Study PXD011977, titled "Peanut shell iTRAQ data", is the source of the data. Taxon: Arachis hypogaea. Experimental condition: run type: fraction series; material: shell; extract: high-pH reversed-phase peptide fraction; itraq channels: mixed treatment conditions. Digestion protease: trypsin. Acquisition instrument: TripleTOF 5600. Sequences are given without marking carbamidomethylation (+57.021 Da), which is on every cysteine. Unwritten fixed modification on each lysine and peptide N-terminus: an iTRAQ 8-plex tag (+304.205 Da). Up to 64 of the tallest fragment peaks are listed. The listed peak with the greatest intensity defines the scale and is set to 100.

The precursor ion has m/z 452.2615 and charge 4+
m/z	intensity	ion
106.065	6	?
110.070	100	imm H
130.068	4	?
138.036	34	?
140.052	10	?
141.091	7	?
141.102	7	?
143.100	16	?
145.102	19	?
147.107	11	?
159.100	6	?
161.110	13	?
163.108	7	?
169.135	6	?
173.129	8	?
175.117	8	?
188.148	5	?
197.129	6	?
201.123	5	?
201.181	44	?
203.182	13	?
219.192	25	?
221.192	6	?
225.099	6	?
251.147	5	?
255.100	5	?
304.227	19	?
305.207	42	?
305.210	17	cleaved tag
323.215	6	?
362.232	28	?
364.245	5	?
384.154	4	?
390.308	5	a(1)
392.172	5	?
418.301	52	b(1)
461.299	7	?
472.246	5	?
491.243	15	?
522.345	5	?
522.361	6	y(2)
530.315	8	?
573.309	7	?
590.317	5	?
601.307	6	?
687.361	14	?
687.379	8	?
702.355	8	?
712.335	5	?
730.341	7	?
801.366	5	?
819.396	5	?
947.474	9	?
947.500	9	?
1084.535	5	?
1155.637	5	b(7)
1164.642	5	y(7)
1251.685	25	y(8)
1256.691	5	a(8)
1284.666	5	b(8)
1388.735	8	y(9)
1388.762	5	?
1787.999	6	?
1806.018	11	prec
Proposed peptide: LHSIRDEEAK 95%
Mods: only the fixed ones | Calculated monoisotopic mass: 1805.0257 Da | Matched intensity: 31% | Residues the ladder does not order: I4-E7, A9-K10